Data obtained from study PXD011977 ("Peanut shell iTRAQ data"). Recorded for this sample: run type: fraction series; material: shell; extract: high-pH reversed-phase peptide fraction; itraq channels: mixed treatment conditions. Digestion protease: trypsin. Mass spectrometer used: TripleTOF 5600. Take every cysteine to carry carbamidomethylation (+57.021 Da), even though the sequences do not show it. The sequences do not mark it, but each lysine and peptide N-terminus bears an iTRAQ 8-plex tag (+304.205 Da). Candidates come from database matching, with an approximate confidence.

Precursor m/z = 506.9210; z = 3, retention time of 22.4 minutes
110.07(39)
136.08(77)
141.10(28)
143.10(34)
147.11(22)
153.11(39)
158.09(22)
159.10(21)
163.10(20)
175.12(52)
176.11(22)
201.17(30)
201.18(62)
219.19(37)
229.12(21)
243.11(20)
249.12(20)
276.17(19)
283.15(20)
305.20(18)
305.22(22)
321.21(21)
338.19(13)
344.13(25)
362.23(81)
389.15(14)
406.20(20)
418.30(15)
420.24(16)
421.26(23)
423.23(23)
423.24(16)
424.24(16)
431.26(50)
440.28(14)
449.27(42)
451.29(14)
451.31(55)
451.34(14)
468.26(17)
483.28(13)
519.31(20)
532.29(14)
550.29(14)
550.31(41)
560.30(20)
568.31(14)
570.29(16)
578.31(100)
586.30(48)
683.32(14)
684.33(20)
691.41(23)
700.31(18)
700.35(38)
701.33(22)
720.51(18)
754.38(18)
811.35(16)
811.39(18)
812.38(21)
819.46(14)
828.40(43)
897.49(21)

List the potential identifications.
GSELQNYFTR, probability 0.99

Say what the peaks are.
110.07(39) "n/a"
136.08(77) "imm Y"
141.10(28) "n/a"
143.10(34) "n/a"
147.11(22) "n/a"
153.11(39) "n/a"
158.09(22) "y1-NH3"
159.10(21) "n/a"
163.10(20) "n/a"
175.12(52) "y1"
176.11(22) "n/a"
201.17(30) "n/a"
201.18(62) "n/a"
219.19(37) "n/a"
229.12(21) "n/a"
243.11(20) "internal QN"
249.12(20) "n/a"
276.17(19) "y2"
283.15(20) "n/a"
305.20(18) "n/a"
305.22(22) "n/a"
321.21(21) "n/a"
338.19(13) "n/a"
344.13(25) "n/a"
362.23(81) "b1"
389.15(14) "n/a"
406.20(20) "n/a"
418.30(15) "n/a"
420.24(16) "n/a"
421.26(23) "n/a"
423.23(23) "y3"
423.24(16) "n/a"
424.24(16) "n/a"
431.26(50) "b2-H2O"
440.28(14) "n/a"
449.27(42) "b2"
451.29(14) "n/a"
451.31(55) "n/a"
451.34(14) "n/a"
468.26(17) "n/a"
483.28(13) "n/a"
519.31(20) "n/a"
532.29(14) "n/a"
550.29(14) "n/a"
550.31(41) "a3"
560.30(20) "b3-H2O"
568.31(14) "n/a"
570.29(16) "n/a"
578.31(100) "b3"
586.30(48) "y4"
683.32(14) "y5-NH3"
684.33(20) "n/a"
691.41(23) "n/a"
700.31(18) "n/a"
700.35(38) "y5"
701.33(22) "n/a"
720.51(18) "n/a"
754.38(18) "n/a"
811.35(16) "n/a"
811.39(18) "y6-NH3"
812.38(21) "n/a"
819.46(14) "b5"
828.40(43) "y6"
897.49(21) "n/a"